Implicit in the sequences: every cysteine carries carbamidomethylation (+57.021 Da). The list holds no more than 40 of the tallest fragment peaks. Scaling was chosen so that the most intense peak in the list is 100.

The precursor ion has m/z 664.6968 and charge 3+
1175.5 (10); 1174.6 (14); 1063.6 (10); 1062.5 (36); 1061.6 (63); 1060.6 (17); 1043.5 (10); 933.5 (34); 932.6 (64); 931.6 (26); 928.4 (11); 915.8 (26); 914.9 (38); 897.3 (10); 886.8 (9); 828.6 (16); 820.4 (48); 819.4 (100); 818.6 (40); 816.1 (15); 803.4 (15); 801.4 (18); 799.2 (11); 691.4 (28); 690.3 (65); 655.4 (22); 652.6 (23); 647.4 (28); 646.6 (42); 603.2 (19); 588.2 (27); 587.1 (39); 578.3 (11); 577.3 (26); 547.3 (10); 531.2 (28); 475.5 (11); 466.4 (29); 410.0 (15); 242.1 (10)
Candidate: [Delta:H(2)C(2)]-HGVQELEIELQSQLSKK
Probability correct: 85%
Calculated mass: 1991.0688 Da | Precursor mass error: -0.1 ppm | Share of listed intensity explained: 69% | Cleavages seen: 10 of 16 | Protein match: Keratin, type I cytoskeletal 9 (KRT9, P35527) | Position in protein: 375-391 | Protein's organism: Homo sapiens | Measured neutral mass: 1991.069 Da
Identified fragments: y7++ or b7++ = 410.0, y8++ = 466.4, y4 = 475.5, y9++ or b9++ = 531.2, b5 = 577.3, b5 iso1 = 578.3, y5 = 603.2, y6 or b6 = 690.3, b7-H2O or y7-NH3 = 801.4, b14++ = 816.1, y7 = 818.6, b7 = 819.4, b7 iso1 = 820.4, y15++ = 886.8, y16++ = 914.9, y8 = 931.6, b8 = 932.6, b8 iso1 = 933.5, b9-H2O or y9-NH3 = 1043.5, y9 = 1060.6, b9 = 1061.6, b9 iso1 = 1062.5, b10 = 1174.6, b10 iso1 = 1175.5

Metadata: Sample: Homo sapiens. Sample conditions: strain: MCF-7; material: cells; extract: immunoprecipitate, in-gel trypsin digest. The digestion used trypsin. Low-resolution MS/MS; allow 0.5 m/z on fragment masses.